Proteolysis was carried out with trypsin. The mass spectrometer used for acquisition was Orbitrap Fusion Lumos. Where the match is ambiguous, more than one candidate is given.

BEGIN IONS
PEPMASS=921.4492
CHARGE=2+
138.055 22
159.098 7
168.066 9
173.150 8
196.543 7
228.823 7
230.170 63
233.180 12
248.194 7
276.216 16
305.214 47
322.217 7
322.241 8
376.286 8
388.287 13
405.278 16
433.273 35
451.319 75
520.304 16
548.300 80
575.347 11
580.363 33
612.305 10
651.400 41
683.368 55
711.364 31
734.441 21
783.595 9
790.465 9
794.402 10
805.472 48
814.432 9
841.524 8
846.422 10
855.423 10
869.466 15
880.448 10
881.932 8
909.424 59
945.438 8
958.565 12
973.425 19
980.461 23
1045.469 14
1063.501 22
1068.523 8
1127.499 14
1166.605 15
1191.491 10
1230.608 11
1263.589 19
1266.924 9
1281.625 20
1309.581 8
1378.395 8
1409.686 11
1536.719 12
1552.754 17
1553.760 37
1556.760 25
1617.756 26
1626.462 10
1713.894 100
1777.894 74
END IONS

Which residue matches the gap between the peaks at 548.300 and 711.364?
The gap amounts to 163.064; the matching residue is tyrosine (Y) at residue mass 163.063.

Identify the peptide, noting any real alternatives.
(tmtpro)-QDYM(ox)DAM(ox)AEK(tmtpro)
Posterior probability: 0.99

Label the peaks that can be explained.
548.300 b2; 451.319 y1; 909.424 b5-CH4SO; 683.368 a3; 805.472 y5-CH4SO; 305.214 tag ion; 651.400 y3; 433.273 b1; 580.363 y2; 711.364 b3; 980.461 b6-CH4SO; 734.441 y4-CH4SO; 973.425 b5; 520.304 a2; 405.278 a1; 869.466 y5; 1127.499 b7-CH4SO; 1191.491 b7; 794.402 b4-CH4SO

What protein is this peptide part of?
PRKR-interacting protein 1 (Prkrip1, Q9CWV6), residues 93 to 102.

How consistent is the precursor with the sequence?
The deviation from the calculated m/z of 921.4489 is +0.3 ppm.

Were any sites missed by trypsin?
Zero missed sites.